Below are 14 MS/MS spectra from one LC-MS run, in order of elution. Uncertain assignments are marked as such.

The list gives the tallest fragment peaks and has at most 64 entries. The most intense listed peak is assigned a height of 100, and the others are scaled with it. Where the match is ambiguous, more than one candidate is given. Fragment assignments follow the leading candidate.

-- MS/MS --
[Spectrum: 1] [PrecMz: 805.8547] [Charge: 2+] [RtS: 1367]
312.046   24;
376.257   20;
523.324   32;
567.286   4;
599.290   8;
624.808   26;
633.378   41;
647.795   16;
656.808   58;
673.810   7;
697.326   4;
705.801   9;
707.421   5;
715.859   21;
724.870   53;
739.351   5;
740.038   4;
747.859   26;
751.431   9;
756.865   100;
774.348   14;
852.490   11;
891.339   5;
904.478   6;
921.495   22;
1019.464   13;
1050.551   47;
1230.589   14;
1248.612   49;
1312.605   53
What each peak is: 376.257 y3+ +TKK, 523.324 y4+ +F, 751.431 y6+ +EV, 852.490 y7+ +T, 1019.464 y8+ +S(+79.97), 705.801 y11++ +DM(+15.99)E, 921.495 y8-H3PO4+, 1050.551 y9-H3PO4+, 599.290 y10-H3PO4++, 1312.605 y11-H3PO4+, 656.808 y11-H3PO4++, 891.339 b8-H3PO4+, 756.865 p-H3PO4++
Putative peptide: TVDM(+15.99)ES(+79.97)TEVFTKK (favoured, 80%); TVDM(+15.99)EST(+79.97)EVFTKK (outside chance, 15%)

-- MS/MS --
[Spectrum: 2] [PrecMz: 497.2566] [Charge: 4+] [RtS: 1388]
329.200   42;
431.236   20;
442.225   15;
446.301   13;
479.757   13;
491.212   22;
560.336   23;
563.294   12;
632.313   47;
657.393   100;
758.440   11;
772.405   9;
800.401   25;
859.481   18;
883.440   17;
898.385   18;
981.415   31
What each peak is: 446.301 y4+, 560.336 y5+ +N, 657.393 y6+ +P, 329.200 y6++, 758.440 y7+ +T, 859.481 y8+ +T, 431.236 b8-H3PO4++, 479.757 b9-H3PO4++, 563.294 internal-PPRPD
Putative peptide: TKPPRPDS(+79.97)PATTPNISVK (favoured, 70%); T(+79.97)KPPRPDSPATTPNISVK (outside chance, 20%)

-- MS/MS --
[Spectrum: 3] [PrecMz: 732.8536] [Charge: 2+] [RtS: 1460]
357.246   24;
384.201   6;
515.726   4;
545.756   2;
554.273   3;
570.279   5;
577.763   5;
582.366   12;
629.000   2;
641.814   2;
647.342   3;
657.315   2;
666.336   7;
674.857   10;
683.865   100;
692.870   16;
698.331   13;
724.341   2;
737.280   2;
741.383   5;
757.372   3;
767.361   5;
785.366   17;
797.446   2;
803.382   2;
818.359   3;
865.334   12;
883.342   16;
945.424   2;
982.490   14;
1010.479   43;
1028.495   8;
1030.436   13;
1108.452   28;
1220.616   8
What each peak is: 357.246 y3+ +PLK, 797.446 y7+, 883.342 b7+, 1108.452 b9+ +PQ, 384.201 b4-H3PO4+, 570.279 b5-H3PO4+, 657.315 b6-H3PO4+, 737.280 b6-H2O+, 785.366 b7-H3PO4+, 865.334 b7-H2O+, 1010.479 b9-H3PO4+, 554.273 b10-H3PO4++, 1220.616 b11-H3PO4+, 683.865 p-H3PO4++, 724.341 p-NH3++
Putative peptide: TRGS(+79.97)WSQPQPLK (favoured, 80%); T(+79.97)RGSWSQPQPLK (outside chance, 15%)

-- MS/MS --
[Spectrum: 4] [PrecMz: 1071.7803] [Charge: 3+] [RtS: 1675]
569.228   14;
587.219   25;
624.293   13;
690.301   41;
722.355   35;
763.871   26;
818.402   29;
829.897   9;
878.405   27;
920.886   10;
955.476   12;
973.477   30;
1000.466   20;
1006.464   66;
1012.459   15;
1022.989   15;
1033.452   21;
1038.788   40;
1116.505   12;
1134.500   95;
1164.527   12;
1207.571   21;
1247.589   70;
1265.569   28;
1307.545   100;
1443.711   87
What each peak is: 690.301 y6+, 818.402 y7+ +K, 1134.500 y11+, 1247.589 y12+ +I, 624.293 y12++, 1443.711 y14+ +PV, 722.355 y14++, 587.219 b6+, 1116.505 y11-H2O+, 763.871 y15-H3PO4++, 1307.545 b15-H3PO4+
Putative peptide: SHMSGSPGPGGS(+79.97)NTAPST(+79.97)PVIGGSDKPGMEEK (outside chance, 30%); SHMSGSPGPGGSNT(+79.97)APST(+79.97)PVIGGSDKPGMEEK (outside chance, 25%); SHMSGSPGPGGSNTAPS(+79.97)T(+79.97)PVIGGSDKPGMEEK (outside chance, 15%); SHMSGS(+79.97)PGPGGSNTAPST(+79.97)PVIGGSDKPGMEEK (outside chance, 10%); something else (outside chance, 20%)

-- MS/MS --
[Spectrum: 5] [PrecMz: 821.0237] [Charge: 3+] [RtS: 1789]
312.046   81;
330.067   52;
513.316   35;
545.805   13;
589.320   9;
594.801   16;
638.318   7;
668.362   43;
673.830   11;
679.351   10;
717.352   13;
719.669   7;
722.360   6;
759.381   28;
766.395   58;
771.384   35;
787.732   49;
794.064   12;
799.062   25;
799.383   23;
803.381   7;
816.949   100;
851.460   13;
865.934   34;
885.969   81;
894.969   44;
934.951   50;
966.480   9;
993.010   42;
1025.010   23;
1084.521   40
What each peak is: 513.316 y4+, 594.801 y10++, 638.318 y11++ +S, 673.830 y12++ +A, 717.352 y13++ +S, 865.934 y16++ +PSL, 668.362 y13-H3PO4++, 816.949 y16-H3PO4++
Putative peptide: TSQC(+57.02)SS(+79.97)PSLSASPGS(+79.97)PTRPQIR (uncertain, 50%); TSQC(+57.02)S(+79.97)SPSLSASPGS(+79.97)PTRPQIR (outside chance, 10%); TS(+79.97)QC(+57.02)SSPSLSASPGS(+79.97)PTRPQIR (outside chance, 10%); T(+79.97)SQC(+57.02)SSPSLSASPGS(+79.97)PTRPQIR (outside chance, 10%); something else (outside chance, 20%)

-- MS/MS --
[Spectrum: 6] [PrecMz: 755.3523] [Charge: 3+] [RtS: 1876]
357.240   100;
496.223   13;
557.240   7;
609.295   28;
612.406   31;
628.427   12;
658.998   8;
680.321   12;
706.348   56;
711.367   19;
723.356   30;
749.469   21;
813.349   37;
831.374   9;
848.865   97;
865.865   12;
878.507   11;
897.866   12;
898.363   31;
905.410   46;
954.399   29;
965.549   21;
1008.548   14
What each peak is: 612.406 y6+, 749.469 y7+ +H, 878.507 y8+ +E, 965.549 y9+ +S, 897.866 b15++, 954.399 b16++ +I, 813.349 b14-H3PO4++, 848.865 b15-H3PO4++, 905.410 b16-H3PO4++
Putative peptide: KHEFM(+15.99)S(+79.97)DTNLSEHAAIPLK (uncertain, 50%); KHEFM(+15.99)SDT(+79.97)NLSEHAAIPLK (outside chance, 30%); KHEFM(+15.99)SDTNLS(+79.97)EHAAIPLK (outside chance, 5%)

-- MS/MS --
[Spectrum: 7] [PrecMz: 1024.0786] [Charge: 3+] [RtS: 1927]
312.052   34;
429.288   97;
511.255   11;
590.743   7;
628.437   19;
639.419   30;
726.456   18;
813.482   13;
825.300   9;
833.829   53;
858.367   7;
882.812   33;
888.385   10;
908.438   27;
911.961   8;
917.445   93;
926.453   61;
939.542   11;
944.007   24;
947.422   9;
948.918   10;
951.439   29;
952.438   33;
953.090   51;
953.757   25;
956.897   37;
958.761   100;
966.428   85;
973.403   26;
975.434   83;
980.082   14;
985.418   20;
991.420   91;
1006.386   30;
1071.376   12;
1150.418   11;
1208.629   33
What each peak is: 429.288 y4+, 639.419 y6+ +PL, 726.456 y7+ +S, 813.482 y8+ +S, 1208.629 y11+ +YTM, 825.300 b7+, 1071.376 b9+ +MD, 951.439 y17-H3PO4++, 511.255 b5-H2O+, 858.367 b8-H3PO4+, 973.403 b9-H3PO4+, 882.812 b15-H3PO4++, 991.420 p-H3PO4+++
Putative peptide: GRLDSS(+79.97)EMDHS(+79.97)ENEDYTMSSPLPGKK (uncertain, 45%); GRLDS(+79.97)SEMDHS(+79.97)ENEDYTMSSPLPGKK (uncertain, 45%)

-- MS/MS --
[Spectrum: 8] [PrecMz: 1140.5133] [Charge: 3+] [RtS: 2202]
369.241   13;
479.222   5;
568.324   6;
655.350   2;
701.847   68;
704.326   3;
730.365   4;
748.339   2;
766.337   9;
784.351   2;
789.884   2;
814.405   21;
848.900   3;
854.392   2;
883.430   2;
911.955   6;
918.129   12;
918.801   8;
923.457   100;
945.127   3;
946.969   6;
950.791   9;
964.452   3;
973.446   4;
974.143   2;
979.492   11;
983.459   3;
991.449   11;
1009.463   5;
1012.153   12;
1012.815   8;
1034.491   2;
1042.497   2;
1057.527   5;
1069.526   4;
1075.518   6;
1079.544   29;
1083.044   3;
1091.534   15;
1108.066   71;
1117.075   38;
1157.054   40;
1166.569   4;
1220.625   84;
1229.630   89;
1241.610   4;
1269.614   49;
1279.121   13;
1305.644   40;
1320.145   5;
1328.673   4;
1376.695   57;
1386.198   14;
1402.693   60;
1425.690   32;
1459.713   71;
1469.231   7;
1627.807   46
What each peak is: 568.324 y5+, 923.457 y8+ +PEE, 1079.544 y10+ +GV, 1305.644 y12+ +PE, 1402.693 y13+ +P, 701.847 y13++, 1459.713 y14+ +G, 730.365 y14++, 1627.807 y16+ +PA, 814.405 y16++, 784.351 b9+, 1009.463 b11+ +PQ, 946.969 y19-H3PO4++, 1157.054 y22-H3PO4++, 1269.614 y24-H3PO4++, 1320.145 y25-H3PO4++, 1425.690 y28-H3PO4++, 766.337 b9-H2O+, 991.449 b11-H2O+
Putative peptide: GTEPSPGGTPQPS(+79.97)RPVS(+79.97)PAGPPEGVPEEAQPPR (favoured, 75%); GTEPSPGGT(+79.97)PQPSRPVS(+79.97)PAGPPEGVPEEAQPPR (outside chance, 5%); GTEPS(+79.97)PGGTPQPSRPVS(+79.97)PAGPPEGVPEEAQPPR (outside chance, 5%); something else (outside chance, 15%)

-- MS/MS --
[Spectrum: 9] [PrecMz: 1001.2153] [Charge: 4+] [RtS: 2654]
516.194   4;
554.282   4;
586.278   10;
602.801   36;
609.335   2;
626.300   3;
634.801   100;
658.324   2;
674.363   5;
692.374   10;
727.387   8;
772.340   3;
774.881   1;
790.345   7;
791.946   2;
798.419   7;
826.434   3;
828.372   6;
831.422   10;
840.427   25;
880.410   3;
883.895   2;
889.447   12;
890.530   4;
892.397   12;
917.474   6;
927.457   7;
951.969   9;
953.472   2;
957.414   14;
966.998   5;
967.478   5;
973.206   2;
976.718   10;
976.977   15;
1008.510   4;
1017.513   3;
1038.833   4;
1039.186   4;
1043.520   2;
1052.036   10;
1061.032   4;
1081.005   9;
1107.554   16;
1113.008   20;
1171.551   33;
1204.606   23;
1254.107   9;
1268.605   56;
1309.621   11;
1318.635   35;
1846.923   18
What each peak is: 727.387 y6+, 798.419 y7+ +A, 927.457 y8+ +E, 1171.551 y10+ +PM(+15.99), 586.278 y10++, 1268.605 y11+ +P, 634.801 y11++, 892.397 y16++, 1113.008 y21++, 1038.833 y29+++, 1107.554 y10-CH4SO+, 554.282 y10-CH4SO++, 1204.606 y11-CH4SO+, 626.300 y11-NH3++, 883.895 y16-NH3++, 1081.005 y21-CH4SO++, 609.335 b6-H3PO4+, 790.345 b7-H3PO4+, 840.427 b15-H3PO4++, 880.410 b15-H2O++, 917.474 b17-H3PO4++, 966.998 b18-H3PO4++, 1017.513 b19-H3PO4++, 1061.032 b20-H3PO4++, 1254.107 b24-H3PO4++, 1318.635 b25-H3PO4++, 976.718 p-H3PO4++++, 516.194 internal-PSSDE, 976.977 p-H3PO4++++ iso1
Putative peptide: NS(+79.97)PVTKT(+79.97)PPRDLPTIPGVTSPSSDEPPM(+15.99)EASQSHLR (favoured, 75%); NSPVT(+79.97)KT(+79.97)PPRDLPTIPGVTSPSSDEPPM(+15.99)EASQSHLR (outside chance, 5%); NS(+79.97)PVTKTPPRDLPT(+79.97)IPGVTSPSSDEPPM(+15.99)EASQSHLR (outside chance, 5%); something else (outside chance, 15%)

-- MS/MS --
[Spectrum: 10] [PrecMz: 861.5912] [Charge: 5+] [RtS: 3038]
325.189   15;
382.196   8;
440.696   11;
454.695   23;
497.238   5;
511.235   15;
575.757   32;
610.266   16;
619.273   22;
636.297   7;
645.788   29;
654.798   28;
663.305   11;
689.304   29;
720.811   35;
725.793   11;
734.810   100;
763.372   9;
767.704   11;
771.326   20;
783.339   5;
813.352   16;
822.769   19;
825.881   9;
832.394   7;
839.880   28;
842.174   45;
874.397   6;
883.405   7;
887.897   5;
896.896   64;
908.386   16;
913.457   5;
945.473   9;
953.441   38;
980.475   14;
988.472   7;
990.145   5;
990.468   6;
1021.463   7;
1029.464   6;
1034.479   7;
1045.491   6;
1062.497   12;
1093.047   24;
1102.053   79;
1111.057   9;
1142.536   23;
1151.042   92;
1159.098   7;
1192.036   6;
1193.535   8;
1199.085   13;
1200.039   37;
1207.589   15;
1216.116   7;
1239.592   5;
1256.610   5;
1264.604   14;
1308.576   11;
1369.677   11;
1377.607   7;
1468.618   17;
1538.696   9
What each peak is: 763.372 y6+, 382.196 y6++, 1200.039 y20++, 771.326 b7+, 908.386 b8+ +H, 454.695 b8++, 1021.463 b9+ +L, 511.235 b9++, 575.757 b10++ +E, 619.273 b11++ +S, 1308.576 b12+ +A, 654.798 b12++, 1468.618 b13+ +C(+57.02), 734.810 b13++, 783.339 b14++ +P, 839.880 b15++ +L, 896.896 b16++ +N, 953.441 b17++ +L, 832.394 y7-H3PO4+, 945.473 y8-H3PO4+, 1239.592 y10-H3PO4+, 1151.042 y20-H3PO4++, 1207.589 y21-H3PO4++, 1264.604 y22-H3PO4++, 1369.677 y24-H3PO4++, 610.266 b11-H2O++, 645.788 b12-H2O++, 725.793 b13-H2O++, 887.897 b16-H2O++, 325.189 internal-PLN
Putative peptide: DREGPTDHLESAC(+57.02)PLNLPLQNNHTAADMYLS(+79.97)PVRS(+79.97)PK (favoured, 75%); DREGPTDHLESAC(+57.02)PLNLPLQNNHTAADMY(+79.97)LSPVRS(+79.97)PK (outside chance, 15%); something else (outside chance, 10%)

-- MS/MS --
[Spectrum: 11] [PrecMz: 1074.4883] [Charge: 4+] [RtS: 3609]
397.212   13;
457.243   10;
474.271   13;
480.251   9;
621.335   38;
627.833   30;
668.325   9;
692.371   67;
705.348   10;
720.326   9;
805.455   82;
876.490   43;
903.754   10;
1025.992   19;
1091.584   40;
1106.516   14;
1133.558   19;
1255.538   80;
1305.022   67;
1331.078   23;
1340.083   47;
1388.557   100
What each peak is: 474.271 y4+, 621.335 y5+ +F, 692.371 y6+ +A, 805.455 y7+ +I, 876.490 y8+ +A, 1091.584 y10+ +SQ, 705.348 b12++, 1388.557 b24++, 457.243 y4-NH3+, 1255.538 b22-H3PO4++
Putative peptide: KKAPEPEEEIEEVEES(+79.97)EDEGEDPALDSLSQAIAFQQAK (outside chance, 35%); KKAPEPEEEIEEVEESEDEGEDPALDS(+79.97)LSQAIAFQQAK (outside chance, 20%); something else (uncertain, 45%)

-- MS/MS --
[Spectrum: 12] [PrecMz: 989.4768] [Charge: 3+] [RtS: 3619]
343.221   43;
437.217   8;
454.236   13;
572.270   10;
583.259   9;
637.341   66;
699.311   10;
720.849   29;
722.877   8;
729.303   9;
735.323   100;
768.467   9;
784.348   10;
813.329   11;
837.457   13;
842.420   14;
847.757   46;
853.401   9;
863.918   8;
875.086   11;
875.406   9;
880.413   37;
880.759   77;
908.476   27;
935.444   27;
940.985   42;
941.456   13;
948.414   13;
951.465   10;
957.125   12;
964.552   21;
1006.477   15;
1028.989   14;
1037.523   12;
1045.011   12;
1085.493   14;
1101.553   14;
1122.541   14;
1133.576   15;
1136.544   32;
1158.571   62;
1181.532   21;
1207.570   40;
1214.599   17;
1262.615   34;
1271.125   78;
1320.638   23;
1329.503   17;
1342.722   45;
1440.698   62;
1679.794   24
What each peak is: 735.323 y6+, 935.444 y8+ +TV, 1006.477 y9+ +A, 572.270 y10++ +H, 1440.698 y13+ +PLS, 720.849 y13++, 1028.989 y19++, 1207.570 y22++ +DLE, 637.341 y6-H3PO4+, 837.457 y8-H3PO4+, 1342.722 y13-H3PO4+, 1158.571 y22-H3PO4++, 1271.125 y24-H3PO4++
Putative peptide: IDVPQDLEDDLTATPLSHATVPQS(+79.97)PAR (probable, 90%)
Elemental formula: C124H201N34O48P; Bonds covered: 7 of 26; Stretches of unproven order: I1-Q5, D6-E8, D9-T14, P15-S17, T20-V21, P22-R27

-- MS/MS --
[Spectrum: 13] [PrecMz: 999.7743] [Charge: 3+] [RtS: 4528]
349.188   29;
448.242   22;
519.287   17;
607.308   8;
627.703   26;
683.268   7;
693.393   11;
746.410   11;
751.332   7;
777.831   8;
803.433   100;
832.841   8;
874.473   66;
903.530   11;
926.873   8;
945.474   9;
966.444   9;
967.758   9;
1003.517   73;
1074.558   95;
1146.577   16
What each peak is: 349.188 y3+ +SSR, 519.287 y5+ +AV, 746.410 y7+ +NL, 803.433 y8+ +G, 874.473 y9+ +A, 1003.517 y10+ +E, 1074.558 y11+ +A, 966.444 b9-H3PO4+
Putative peptide: LDS(+79.97)PPPS(+79.97)PITEASEAAEAAEAGNLAVSSR (uncertain, 45%); LDSPPPS(+79.97)PITEAS(+79.97)EAAEAAEAGNLAVSSR (outside chance, 20%); LDSPPPS(+79.97)PIT(+79.97)EASEAAEAAEAGNLAVSSR (outside chance, 10%); LDS(+79.97)PPPSPITEAS(+79.97)EAAEAAEAGNLAVSSR (outside chance, 10%); something else (outside chance, 15%)

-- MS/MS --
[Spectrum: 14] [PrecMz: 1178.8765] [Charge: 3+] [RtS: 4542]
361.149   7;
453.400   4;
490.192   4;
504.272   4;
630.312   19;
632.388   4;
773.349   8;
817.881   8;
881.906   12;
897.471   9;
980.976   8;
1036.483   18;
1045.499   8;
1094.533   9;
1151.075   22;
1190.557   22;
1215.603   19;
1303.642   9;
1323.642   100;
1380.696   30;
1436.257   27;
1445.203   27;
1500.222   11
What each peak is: 504.272 y4+, 1190.557 y10+, 1303.642 y11+ +L, 881.906 y15++, 980.976 y17++ +VV, 1094.533 y19++ +VQ, 1151.075 y20++ +L, 1215.603 y21++ +E, 1323.642 y23++ +SE, 1036.483 y18-NH3++, 1500.222 y26-NH3++
Putative peptide: STS(+79.97)YQELSEELVQVVENSELADEQDKETVR (outside chance, 30%); S(+79.97)TSYQELSEELVQVVENSELADEQDKETVR (outside chance, 25%); ST(+79.97)SYQELSEELVQVVENSELADEQDKETVR (outside chance, 20%); STSY(+79.97)QELSEELVQVVENSELADEQDKETVR (outside chance, 10%); something else (outside chance, 15%)

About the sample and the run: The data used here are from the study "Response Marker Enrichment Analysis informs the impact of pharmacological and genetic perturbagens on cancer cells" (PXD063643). Sample organism: Homo sapiens. This study builds and validates an enrichment method, Response Marker Enrichment Analysis, for inferring the effects of drugs on cancer cells from proteomics data. In this phosphoproteomics set, three acute myeloid leukaemia cell lines (P31/FUJ, MV4-11, HL-60) were treated with cytarabine for 2, 6 or 24 hours or left as controls, in triplicate, to build compound activity marker signatures. Sample details: strain: P31/FUJ; material: acute myeloid leukaemia cell line cells; health: acute myeloid leukaemia; treatment: cytarabine; dose: 2 µM; time: 6 h; extract: phosphopeptide enrichment (TiO2). Cleaved with trypsin. Spectra were acquired on Q Exactive.